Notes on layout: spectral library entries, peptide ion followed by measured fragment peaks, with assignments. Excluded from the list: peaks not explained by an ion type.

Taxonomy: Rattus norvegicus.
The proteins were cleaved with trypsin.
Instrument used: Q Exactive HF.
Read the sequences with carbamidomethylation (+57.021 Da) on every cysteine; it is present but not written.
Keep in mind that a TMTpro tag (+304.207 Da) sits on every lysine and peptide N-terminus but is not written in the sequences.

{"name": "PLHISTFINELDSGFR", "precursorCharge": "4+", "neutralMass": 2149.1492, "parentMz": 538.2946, "masses": [110.07, 120.08, 158.09, 175.12, 223.16, 226.08, 244.09, 251.15, 305.16, 322.19, 362.18, 379.21, 449.21, 466.24, 563.26, 564.24, 581.27, 694.35, 805.38, 823.39, 935.56, 937.44, 953.57, 1072.65, 1082.63, 1100.64, 1185.73, 1213.73, 1327.77, 1428.82, 1439.79, 1456.81], "heights": [32, 27, 6, 13, 4, 5, 5, 7, 6, 4, 4, 17, 4, 67, 8, 3, 100, 22, 5, 7, 8, 5, 12, 42, 11, 55, 10, 21, 33, 5, 6, 20], "annotation": ["imm. H", "imm. F", "y1-NH3", "y1", "int(LH-CO)", "int(NE-H2O)", "int(NE)", "int(LH)", "y2-NH3", "y2", "y3-NH3", "y3", "y4-NH3", "y4", "y5-H2O", "y5-NH3", "y5", "y6", "y7-H2O", "y7", "b6-H2O", "y8", "b6", "a7", "b7-H2O", "b7", "a8", "b8", "b9", "a10", "b10-NH3", "b10"]}
Assignment confidence: 99%

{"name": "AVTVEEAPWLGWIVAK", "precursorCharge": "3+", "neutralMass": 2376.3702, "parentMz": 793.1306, "masses": [159.09, 256.14, 259.09, 284.14, 305.21, 348.26, 376.25, 397.22, 451.32, 454.25, 475.32, 522.36, 576.37, 604.40, 621.43, 675.44, 734.51, 804.48, 920.59, 933.52, 977.61, 986.55, 1004.56, 1101.61, 1287.69, 1457.80], "heights": [77, 17, 8, 21, 9, 8, 13, 5, 44, 8, 7, 33, 9, 6, 40, 17, 20, 26, 5, 50, 15, 9, 100, 5, 9, 10], "annotation": ["imm. W", "int(PW-CO)", "int(EE)", "int(PW)", "whole tag", "a1", "b1", "int(PWL)", "y1", "int(PWLG)", "b2", "y2", "b3", "y3-NH3", "y3", "b4", "y4", "b5", "y5", "b6", "y6", "b7-H2O", "b7", "b8", "b9", "b11"]}
Assignment confidence: 99%